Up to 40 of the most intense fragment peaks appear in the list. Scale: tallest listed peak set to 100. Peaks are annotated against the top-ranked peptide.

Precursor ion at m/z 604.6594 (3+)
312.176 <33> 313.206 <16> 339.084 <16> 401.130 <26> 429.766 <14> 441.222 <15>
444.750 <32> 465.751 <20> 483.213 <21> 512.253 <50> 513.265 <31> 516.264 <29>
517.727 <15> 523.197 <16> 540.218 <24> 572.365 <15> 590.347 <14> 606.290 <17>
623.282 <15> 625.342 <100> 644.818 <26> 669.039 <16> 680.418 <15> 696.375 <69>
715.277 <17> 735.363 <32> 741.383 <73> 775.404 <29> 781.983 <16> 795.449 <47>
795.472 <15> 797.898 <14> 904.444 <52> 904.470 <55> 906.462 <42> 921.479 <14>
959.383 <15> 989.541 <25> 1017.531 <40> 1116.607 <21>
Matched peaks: {"312.176": "y2", "441.222": "y3", "512.253": "y4", "625.342": "y5", "696.375": "y6", "795.449": "y7", "741.383": "b6", "904.444": "b7", "1017.531": "b8", "1116.607": "b9", "989.541": "a8"}
Proposed peptides:
1. NIRDLEYLVALAEHR (0.99)
Modifications: none
Elemental formula: C80H130N24O24
Mass error: -7.0 ppm
Share of listed intensity explained: 46%
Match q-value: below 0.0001
Organism: Escherichia coli
Order not fixed by the main ion series: N1-E6, H14-R15

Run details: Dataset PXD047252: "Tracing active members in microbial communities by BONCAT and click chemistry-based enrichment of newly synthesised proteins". Organisms in this study: Saccharomyces cerevisiae and Escherichia coli str. K-12 substr. W3110. The proteins underwent trypsin digestion. Run on Bruker Daltonics timsTOF series.